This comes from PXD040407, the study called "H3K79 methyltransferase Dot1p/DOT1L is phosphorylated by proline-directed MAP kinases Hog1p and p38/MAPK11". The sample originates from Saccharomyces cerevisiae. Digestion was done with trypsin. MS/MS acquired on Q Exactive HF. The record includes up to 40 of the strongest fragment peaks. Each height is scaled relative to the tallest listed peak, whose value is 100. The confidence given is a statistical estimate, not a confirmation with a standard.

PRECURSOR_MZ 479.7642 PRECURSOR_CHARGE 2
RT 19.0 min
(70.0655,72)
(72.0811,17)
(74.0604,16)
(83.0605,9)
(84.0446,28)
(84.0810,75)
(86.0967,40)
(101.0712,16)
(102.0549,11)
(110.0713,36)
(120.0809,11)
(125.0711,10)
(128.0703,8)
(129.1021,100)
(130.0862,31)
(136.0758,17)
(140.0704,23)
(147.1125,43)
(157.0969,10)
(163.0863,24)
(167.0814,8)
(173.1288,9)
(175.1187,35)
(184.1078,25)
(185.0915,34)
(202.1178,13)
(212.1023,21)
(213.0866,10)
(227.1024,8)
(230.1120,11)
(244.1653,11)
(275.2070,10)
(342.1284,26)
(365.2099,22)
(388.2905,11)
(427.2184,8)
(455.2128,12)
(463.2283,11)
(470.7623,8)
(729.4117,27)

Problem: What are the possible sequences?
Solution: QTPEDLKK
Probability: 0.98

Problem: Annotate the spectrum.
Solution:
mz,ion
147.1125,y1
275.2070,y2
388.2905,y3
729.4117,y6
365.2099,y6^2
230.1120,b2
129.1021,y1-H2O
130.0862,y1-NH3
212.1023,b2-H2O
213.0866,b2-NH3
101.0712,a1
202.1178,a2
470.7623,p-H2O^2
342.1284,internal-PED
455.2128,internal-PEDL
70.0655,immonium P
74.0604,immonium T
84.0446,immonium E-H2O
84.0810,immonium K-NH3
86.0967,immonium L/I
102.0549,immonium E

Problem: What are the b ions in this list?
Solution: b2.

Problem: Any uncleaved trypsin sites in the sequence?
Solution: 1 found, after K7.

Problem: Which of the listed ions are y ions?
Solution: y1, y2, y3 and y6.